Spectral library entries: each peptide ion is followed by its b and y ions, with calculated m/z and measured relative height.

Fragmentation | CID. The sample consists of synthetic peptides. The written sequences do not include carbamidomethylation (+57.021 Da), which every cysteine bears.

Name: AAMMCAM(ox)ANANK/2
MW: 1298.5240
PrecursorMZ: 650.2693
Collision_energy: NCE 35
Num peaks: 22
261.1557 130 y2
274.1220 170 b3
332.1928 130 y3
405.1625 110 b4
446.2358 270 y4
448.1917 60 y8++
513.7119 400 y9++
517.2729 220 y5
565.1931 200 b5
579.2322 999 y10++
614.7507 60 y11++
636.2302 170 b6
664.3083 240 y6
735.3454 440 y7
783.2656 200 b7
854.3027 240 b8
895.3760 779 y8
968.3457 160 b9
1026.4165 400 y9
1039.3828 220 b10
1153.4257 140 b11
1157.4570 40 y10

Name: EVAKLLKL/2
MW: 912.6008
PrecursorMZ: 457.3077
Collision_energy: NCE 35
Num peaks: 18
132.1019 52 y1
229.1183 125 b2
260.1969 281 y2
300.1554 31 b3
307.7336 42 y5++
327.7129 21 b6++
343.2522 104 y6++
373.2809 114 y3
391.7604 999 b7++
392.7864 229 y7++
428.2504 31 b4
486.3650 239 y4
541.3344 52 b5
614.4600 125 y5
654.4185 187 b6
685.4971 603 y6
782.5134 198 b7
784.5655 21 y7

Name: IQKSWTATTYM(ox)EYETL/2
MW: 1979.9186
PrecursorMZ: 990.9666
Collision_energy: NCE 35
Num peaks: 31
362.1922 10 y3
370.2449 30 b3
457.2769 50 b4
525.2555 40 y4
590.8035 10 b10++
643.3562 140 b5
654.2981 40 y5
728.8425 30 b12++
744.4039 270 b6
801.3335 240 y6
810.3741 60 b13++
815.4410 559 b7
870.3953 70 y14++
874.8954 300 b14++
916.4887 999 b8
925.4193 440 b15++
934.4246 250 y15++
964.3969 240 y7
1017.5364 240 b9
1065.4445 220 y8
1166.4922 340 y9
1180.5997 210 b10
1237.5293 210 y10
1327.6351 160 b11
1338.5770 220 y11
1456.6777 140 b12
1524.6562 40 y12
1611.6884 50 y13
1619.7410 140 b13
1739.7833 100 y14
1748.7836 30 b14

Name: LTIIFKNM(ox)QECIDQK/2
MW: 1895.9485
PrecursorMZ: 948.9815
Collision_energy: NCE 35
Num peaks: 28
275.1714 190 y2
328.2231 95 b3
390.1983 238 y3
441.3072 143 b4
503.2824 95 y4
588.3755 95 b5
655.2974 95 y10++
663.3130 380 y5
697.8440 95 b11++
716.4705 95 b6
728.8316 285 y11++
785.3736 238 y12++
792.3557 190 y6
830.5134 143 b7
841.9156 190 y13++
875.9288 48 b14++
892.4395 95 y14++
920.4142 238 y7
977.5488 95 b8
1067.4496 190 y8
1105.6074 95 b9
1181.4926 856 y9
1234.6500 190 b10
1309.5875 380 y10
1394.6807 95 b11
1456.6559 285 y11
1507.7648 143 b12
1622.7916 999 b13

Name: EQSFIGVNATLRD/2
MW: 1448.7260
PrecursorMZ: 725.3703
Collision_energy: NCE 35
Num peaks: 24
258.1085 20 b2
290.1459 70 y2
345.1405 10 b3
403.2299 60 y3
492.2089 30 b4
504.2776 160 y4
553.3036 30 y10++
575.3148 110 y5
596.8196 20 y11++
605.2930 80 b5
658.8515 250 b12++
660.8489 40 y12++
662.3144 30 b6
689.3577 519 y6
761.3828 50 b7
788.4261 120 y7
845.4476 999 y8
875.4258 20 b8
946.4629 30 b9
958.5316 300 y9
1047.5105 20 b10
1105.6000 50 y10
1160.5946 20 b11
1192.6321 130 y11

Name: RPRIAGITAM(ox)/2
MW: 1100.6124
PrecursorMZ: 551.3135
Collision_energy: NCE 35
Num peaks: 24
166.0532 140 y1
237.0903 90 y2
254.1611 460 b2
297.6954 30 b5++
326.2061 60 b6++
338.1380 80 y3
382.7481 140 b7++
410.2623 120 b3
424.7366 150 y8++
433.2720 350 b8++
451.2221 110 y4
468.7905 999 b9++
473.2629 20 y9++
508.2436 60 y5
523.3463 210 b4
579.2807 30 y6
594.3834 20 b5
651.4049 40 b6
692.3647 50 y7
764.4890 60 b7
848.4658 460 y8
865.5366 20 b8
936.5737 160 b9
945.5186 130 y9

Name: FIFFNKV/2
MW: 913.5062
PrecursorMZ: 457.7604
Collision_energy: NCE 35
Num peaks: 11
261.1598 330 b2
327.6841 30 y5++
360.2242 30 y3
399.2209 70 b6++
408.2282 60 b3
507.2926 110 y4
555.2966 10 b4
654.3610 999 y5
669.3395 20 b5
767.4450 20 y6
797.4344 60 b6

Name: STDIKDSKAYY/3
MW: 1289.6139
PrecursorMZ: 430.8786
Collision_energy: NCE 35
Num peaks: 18
182.0812 150 y1
189.0870 130 b2
273.1501 10 b5++
304.1139 80 b3
330.6636 30 b6++
345.1445 20 y2
373.6714 20 y6++
416.1816 150 y3
417.1980 20 b4
438.2271 40 b8++
494.2609 519 y8++
544.2766 20 y4
551.7744 999 y9++
555.2773 120 b10++
602.2982 110 y10++
631.3086 30 y5
746.3356 50 y6
747.3519 20 b7

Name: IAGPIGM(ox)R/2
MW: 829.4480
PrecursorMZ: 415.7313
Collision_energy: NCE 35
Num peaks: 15
175.1190 20 y1
185.1284 280 b2
242.1499 80 b3
295.1600 150 y5++
322.1544 20 y2
323.6707 999 y6++
339.2027 20 b4
359.1892 170 y7++
379.1758 190 y3
452.2867 50 b5
492.2599 60 y4
589.3126 170 y5
646.3341 949 y6
656.3436 10 b7
717.3712 180 y7

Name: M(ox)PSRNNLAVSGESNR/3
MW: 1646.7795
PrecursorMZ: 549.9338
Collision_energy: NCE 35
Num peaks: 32
175.1190 10 y1
245.0954 20 b2
289.1619 20 y2
325.1486 80 y6++
358.6609 60 b6++
374.6828 150 y7++
376.1939 100 y3
410.2014 50 y8++
415.2029 450 b7++
450.7214 669 b8++
466.7434 20 y9++
488.2286 40 b4
500.2556 679 b9++
505.2365 130 y4
523.7649 40 y10++
543.7717 809 b10++
562.2579 549 y5
572.2824 40 b11++
602.2715 10 b5
636.8037 90 b12++
649.2900 999 y6
658.8369 10 y12++
680.3197 30 b13++
702.3529 50 y13++
716.3145 120 b6
737.3412 20 b14++
748.3584 549 y7
750.8793 100 y14++
819.3955 250 y8
829.3985 60 b7
900.4356 210 b8
999.5040 50 b9

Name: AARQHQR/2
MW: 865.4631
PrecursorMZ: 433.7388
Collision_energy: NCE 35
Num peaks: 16
143.0815 70 b2
175.1190 679 y1
214.1242 20 b4++
282.6537 140 b5++
284.6512 70 y4++
299.1826 330 b3
303.1775 320 y2
346.6830 529 b6++
362.7017 190 y5++
398.2202 170 y6++
427.2412 260 b4
440.2365 360 y3
564.3001 659 b5
568.2950 569 y4
692.3587 999 b6
724.3961 10 y5

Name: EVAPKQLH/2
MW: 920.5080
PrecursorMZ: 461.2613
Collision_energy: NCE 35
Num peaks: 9
156.0768 416 y1
229.1183 250 b2
300.1554 166 b3
311.6872 666 y5++
347.2057 999 y6++
397.2082 500 b4
622.3671 916 y5
693.4042 583 y6
766.4457 250 b7

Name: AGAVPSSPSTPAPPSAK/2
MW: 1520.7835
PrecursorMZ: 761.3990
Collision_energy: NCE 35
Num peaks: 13
299.1714 60 b4
499.2875 80 y5
520.2745 10 y11++
570.2882 50 b7
612.3170 999 y13++
661.8512 70 y14++
667.3409 90 b8
855.4207 40 b10
952.4734 190 b11
1023.5106 50 b12
1039.5419 40 y11
1126.5739 30 y12
1223.6266 509 y13